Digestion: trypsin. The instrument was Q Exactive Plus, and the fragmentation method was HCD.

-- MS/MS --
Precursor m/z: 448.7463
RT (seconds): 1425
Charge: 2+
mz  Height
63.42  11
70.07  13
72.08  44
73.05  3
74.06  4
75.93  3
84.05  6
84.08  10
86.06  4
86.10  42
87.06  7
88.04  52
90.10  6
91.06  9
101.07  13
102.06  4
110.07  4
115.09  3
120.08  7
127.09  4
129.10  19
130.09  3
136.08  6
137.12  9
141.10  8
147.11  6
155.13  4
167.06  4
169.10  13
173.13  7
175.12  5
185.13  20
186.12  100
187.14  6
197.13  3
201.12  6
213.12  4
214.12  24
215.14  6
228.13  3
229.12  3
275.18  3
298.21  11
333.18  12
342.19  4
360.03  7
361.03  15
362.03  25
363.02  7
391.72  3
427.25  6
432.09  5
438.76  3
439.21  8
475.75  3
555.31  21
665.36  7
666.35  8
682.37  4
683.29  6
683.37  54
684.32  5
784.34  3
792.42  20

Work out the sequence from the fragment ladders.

Charge 2+ and m/z 448.7463 put the neutral mass of the precursor at 895.478 Da.

y series (read from the C-terminus; start 19.018, water plus a proton):
y1 185.13: +166.11 = R(+10.01)
y2 298.21: +113.08 = L/I
y3 427.25: +129.04 = E
y4 555.31: +128.06 = Q
y5 683.37: +128.06 = Q
Delta (MH+ - last y): 213.12 = a gap that could be G + R, or N + V

The steps fix (213.12 Da)QQELR(+10.01), where a mass stands for residues that they leave open. Any L could be I.

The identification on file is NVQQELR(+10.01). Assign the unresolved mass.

The gap of 213.12 is NV, calculated 213.111.
Its calculated mass is 895.475 Da, and the precursor gives 895.478.

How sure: 0.99
Ion assignments:
| m/z | ion |
|---|---|
| 185.13 | y1 |
| 298.21 | y2 |
| 427.25 | y3 |
| 555.31 | y4 |
| 683.37 | y5 |
| 342.19 | y5++ |
| 391.72 | y6++ |
| 214.12 | b2 |
| 665.36 | y5-H2O |
| 666.35 | y5-NH3 |
| 333.18 | y5-H2O++ |
| 87.06 | a1 |
| 186.12 | a2 |
| 228.13 | int. VQ |
| 72.08 | immonium V |
| 84.05 | immonium E-H2O |
| 86.10 | immonium L/I |
| 101.07 | immonium Q |
| 102.06 | immonium E |